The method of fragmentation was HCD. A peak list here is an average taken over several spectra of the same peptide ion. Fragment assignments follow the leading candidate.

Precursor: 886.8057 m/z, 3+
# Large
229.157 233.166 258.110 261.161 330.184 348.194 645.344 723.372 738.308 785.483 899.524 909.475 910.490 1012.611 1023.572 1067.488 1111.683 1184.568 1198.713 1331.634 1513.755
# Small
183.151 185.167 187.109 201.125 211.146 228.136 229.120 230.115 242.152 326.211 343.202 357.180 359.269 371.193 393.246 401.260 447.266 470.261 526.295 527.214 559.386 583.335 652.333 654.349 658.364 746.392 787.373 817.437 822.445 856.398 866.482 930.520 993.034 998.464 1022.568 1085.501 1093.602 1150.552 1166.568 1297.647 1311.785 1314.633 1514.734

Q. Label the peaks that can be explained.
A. 785.48 y7, 1012.61 y9, 899.52 y8, 1198.71 y11, 330.18 b3-18, 1184.57 b12, 258.11 int AAD, 261.16 b2, 348.19 b3, 1331.63 b13, 1111.68 y10, 233.17 a2, 526.30 int PESLV, 527.21 int PGAADD, 658.36 b6, 1166.57 b12-18, 201.13 int SL, 447.27 b4, 187.11 int SV, 559.39 y5, 359.27 y3, 393.25 y7^2, 228.14 int IN

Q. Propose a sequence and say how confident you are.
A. LFSVPNPGAADDFL(+15.99)SVINPESLVIK - high, 99%

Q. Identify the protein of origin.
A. Glutamine--tRNA ligase (glnS, P00962), residues 476 to 500.

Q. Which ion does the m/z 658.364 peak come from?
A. m/z 658.364 corresponds to b6, i.e. the first 6 residues (LFSVPN), charge 1+.